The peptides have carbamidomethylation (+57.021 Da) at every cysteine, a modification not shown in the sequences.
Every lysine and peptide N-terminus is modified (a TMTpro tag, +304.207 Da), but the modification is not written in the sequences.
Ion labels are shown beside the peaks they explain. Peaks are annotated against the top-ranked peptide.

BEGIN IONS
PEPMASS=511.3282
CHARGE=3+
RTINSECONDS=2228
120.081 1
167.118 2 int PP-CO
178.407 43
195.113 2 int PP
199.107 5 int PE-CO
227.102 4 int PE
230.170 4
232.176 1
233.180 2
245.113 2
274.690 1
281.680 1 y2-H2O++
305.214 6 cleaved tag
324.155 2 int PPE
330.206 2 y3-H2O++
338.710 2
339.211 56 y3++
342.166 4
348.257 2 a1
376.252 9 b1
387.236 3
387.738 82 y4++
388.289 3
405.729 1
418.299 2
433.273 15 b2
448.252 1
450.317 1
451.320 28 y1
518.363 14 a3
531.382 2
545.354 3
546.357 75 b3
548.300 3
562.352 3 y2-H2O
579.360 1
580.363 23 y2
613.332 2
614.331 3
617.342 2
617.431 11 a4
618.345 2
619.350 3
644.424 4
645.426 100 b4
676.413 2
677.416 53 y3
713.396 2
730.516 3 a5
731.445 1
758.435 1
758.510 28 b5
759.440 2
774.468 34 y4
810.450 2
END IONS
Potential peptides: {"AGLVIPPEK": "99%"}
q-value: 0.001; Species: Homo sapiens; Neutral mass: 1530.963 Da; Residues whose order the peaks leave open: none

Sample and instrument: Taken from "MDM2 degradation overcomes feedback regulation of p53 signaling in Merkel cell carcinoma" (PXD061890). Sampled organism(s): Homo sapiens. The study tests whether degrading MDM2 (KTX-049, KT-253) activates p53 more potently than inhibiting it (DS-3032) in Merkel cell carcinoma. In this dataset, virus-positive MCC cell lines MKL-1 and WaGa were treated in triplicate with DMSO, KTX-049 or DS-3032 for 1 or 24 h. Their proteomes were profiled by TMT multiplexing, with each run being one fraction of a cell-line plex. The proteins were cleaved with trypsin. Acquired on Orbitrap Fusion Lumos with HCD.